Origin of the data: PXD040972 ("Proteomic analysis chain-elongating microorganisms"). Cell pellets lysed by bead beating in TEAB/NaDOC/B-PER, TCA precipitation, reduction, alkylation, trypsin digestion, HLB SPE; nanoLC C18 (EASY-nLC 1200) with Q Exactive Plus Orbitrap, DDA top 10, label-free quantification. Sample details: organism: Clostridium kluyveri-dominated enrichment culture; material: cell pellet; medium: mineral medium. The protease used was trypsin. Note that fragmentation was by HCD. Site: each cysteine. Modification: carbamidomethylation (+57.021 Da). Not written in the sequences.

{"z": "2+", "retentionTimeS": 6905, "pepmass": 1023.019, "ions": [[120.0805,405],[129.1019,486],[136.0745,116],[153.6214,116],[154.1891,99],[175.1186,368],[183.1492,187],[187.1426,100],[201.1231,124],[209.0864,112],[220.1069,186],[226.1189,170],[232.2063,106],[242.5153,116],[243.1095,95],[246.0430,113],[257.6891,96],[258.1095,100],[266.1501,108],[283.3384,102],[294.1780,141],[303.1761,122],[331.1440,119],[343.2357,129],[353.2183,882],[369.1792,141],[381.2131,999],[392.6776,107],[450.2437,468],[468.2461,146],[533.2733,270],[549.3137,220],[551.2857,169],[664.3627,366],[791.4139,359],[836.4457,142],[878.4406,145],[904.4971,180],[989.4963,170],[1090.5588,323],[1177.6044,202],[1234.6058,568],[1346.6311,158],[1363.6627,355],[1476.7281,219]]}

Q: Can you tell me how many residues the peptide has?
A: 19 amino acid residues.

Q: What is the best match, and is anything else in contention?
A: (pyro)-QGVISTIEGSGEINQVFQR [0.99]

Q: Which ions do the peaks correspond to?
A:
imm F: 120.08
y1: 175.12
int(IS): 201.12
int(NQ): 243.11
y2: 303.18
a4: 353.22
b4: 381.21
y3: 450.24
b5: 468.25
y4: 549.31
b6-H2O: 551.29
b7-H2O: 664.36
y6: 791.41
y7: 904.50
y9: 1090.56
y10: 1177.60
y11: 1234.61
y12-NH3: 1346.63
y12: 1363.66
y13: 1476.73

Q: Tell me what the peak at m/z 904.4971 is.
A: The ion observed at m/z 904.4971 is y7. It represents the last 7 residues (INQVFQR), charge 1+.

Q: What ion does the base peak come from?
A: m/z 381.2131, ion b4, the first 4 residues (QGVI), charge 1+.